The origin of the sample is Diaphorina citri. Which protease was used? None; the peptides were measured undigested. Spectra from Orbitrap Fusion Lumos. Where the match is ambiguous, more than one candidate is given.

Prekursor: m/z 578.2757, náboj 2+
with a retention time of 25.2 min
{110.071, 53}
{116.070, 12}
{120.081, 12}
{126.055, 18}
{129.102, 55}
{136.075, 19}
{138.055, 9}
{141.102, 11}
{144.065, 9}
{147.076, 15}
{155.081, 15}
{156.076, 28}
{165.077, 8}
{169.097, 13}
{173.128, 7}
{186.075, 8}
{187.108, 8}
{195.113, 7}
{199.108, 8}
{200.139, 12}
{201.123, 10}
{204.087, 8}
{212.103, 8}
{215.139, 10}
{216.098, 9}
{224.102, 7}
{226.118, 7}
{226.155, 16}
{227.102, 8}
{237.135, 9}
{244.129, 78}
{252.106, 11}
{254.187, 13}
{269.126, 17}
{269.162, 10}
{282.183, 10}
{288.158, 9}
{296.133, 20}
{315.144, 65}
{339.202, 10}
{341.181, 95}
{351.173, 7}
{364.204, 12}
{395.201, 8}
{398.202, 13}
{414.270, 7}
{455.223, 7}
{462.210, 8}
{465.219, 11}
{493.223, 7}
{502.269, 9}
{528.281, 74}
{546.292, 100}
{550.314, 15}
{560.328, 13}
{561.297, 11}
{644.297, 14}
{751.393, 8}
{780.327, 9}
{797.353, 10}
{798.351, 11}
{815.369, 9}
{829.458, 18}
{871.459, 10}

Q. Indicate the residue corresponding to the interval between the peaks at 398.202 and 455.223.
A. Gap 57.021: glycine (G), residue mass 57.021.

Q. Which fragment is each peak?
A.
m/z 341.181: y3
m/z 244.129: y2
m/z 269.126: b3
m/z 147.076: y1
m/z 398.202: y4
m/z 120.081: imm. F
m/z 798.351: b9-H2O isotope
m/z 797.353: b9-H2O
m/z 815.369: b9
m/z 227.102: y2-NH3
m/z 212.103: int(GGP)
m/z 226.118: y2-H2O
m/z 455.223: y5

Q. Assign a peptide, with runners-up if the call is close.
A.
1. NGPPSTFGGPPQ (0.99)

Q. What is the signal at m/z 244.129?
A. At m/z 244.129: y2, corresponding to the last 2 residues (PQ), charge 1+.

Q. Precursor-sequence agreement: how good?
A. Since the calculated m/z is 578.2751, the error works out to +1.0 ppm.

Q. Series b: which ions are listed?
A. b3 and b9.